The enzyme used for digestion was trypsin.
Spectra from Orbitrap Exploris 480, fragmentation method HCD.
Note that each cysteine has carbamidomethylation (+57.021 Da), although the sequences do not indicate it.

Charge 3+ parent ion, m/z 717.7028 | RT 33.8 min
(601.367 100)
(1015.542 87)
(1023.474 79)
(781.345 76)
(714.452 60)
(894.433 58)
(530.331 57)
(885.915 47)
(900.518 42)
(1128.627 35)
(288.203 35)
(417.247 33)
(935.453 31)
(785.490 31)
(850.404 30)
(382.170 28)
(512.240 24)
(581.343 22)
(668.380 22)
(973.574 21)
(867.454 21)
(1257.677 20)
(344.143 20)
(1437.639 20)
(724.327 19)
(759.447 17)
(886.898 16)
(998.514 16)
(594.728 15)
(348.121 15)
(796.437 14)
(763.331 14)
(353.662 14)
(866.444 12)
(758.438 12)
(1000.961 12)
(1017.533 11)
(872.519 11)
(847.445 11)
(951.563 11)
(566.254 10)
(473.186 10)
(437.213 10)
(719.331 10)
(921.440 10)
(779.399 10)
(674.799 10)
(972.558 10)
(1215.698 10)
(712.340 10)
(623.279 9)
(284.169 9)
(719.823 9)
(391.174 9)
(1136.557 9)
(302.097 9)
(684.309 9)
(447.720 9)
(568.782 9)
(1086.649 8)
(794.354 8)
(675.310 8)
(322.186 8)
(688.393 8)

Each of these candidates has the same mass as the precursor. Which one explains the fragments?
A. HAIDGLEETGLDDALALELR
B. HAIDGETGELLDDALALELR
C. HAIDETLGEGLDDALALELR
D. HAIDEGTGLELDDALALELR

D; HAIDEGTGLELDDALALELR. Ion matches (b and y): 17 for A, 21 for B, 18 for C and 25 for D.

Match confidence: near certain
Fragment ions:
| m/z | ion |
|---|---|
| 288.203 | y2 |
| 302.097 | internal DEG |
| 322.186 | b3 |
| 344.143 | internal LDD |
| 353.662 | b7-H2O(2+) |
| 382.170 | b8-H2O(2+) |
| 391.174 | b8(2+) |
| 417.247 | y3 |
| 437.213 | b4 |
| 447.720 | b9(2+) |
| 473.186 | internal ELDD |
| 512.240 | b10(2+) |
| 530.331 | y4 |
| 566.254 | b5 |
| 568.782 | b11(2+) |
| 601.367 | y5 |
| 623.279 | b6 |
| 674.799 | b13-H2O(2+) |
| 714.452 | y6 |
| 719.331 | b14(2+) |
| 724.327 | b7 |
| 763.331 | b8-H2O |
| 781.345 | b8 |
| 785.490 | y7 |
| 894.433 | b9 |
| 900.518 | y8 |
| 998.514 | y9-NH3 |
| 1015.542 | y9 |
| 1023.474 | b10 |
| 1128.627 | y10 |
| 1136.557 | b11 |
| 1257.677 | y11 |
| 1437.639 | b14 |